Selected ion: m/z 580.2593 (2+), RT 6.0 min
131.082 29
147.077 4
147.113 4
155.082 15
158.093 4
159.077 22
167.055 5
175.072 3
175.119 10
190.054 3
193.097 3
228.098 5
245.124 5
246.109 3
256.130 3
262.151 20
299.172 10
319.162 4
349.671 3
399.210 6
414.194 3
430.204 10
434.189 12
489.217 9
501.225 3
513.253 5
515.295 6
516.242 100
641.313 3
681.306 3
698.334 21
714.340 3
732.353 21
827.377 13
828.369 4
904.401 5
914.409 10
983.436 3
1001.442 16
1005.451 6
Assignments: 175.12 = y1 +R, 262.15 = y2 +S, 399.21 = y3 +H, 513.25 = y4 +N, 641.31 = y5 +Q, 698.33 = y6 +G, 349.67 = y6^2+, 827.38 = y7 +E, 414.19 = y7^2+, 914.41 = y8 +S, 1001.44 = y9 +S, 501.23 = y9^2+, 159.08 = b2 +SA, 246.11 = b3 +S, 158.09 = y1-17, 245.12 = y2-17, 681.31 = y6-17, 983.44 = y9-18, 228.10 = b3-18, 131.08 = a2, 147.08 = internal SS-28, 175.07 = internal SS
Peptide candidates:
  SASSEGQNHSR (99%)
Mods: none
Calculated monoisotopic mass: 1158.5014 Da
Share of listed intensity explained: 47%
Taxon: Homo sapiens
Order taken from the database: S1-A2

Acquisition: Origin (species): Homo sapiens. Sample details: clinical group: histologically normal; time: fetal; material: gut; extract: SDS-PAGE gel protein fractionation; method: gel fractionation, LTQ Orbitrap Velos; fraction: 04. These are HCD spectra.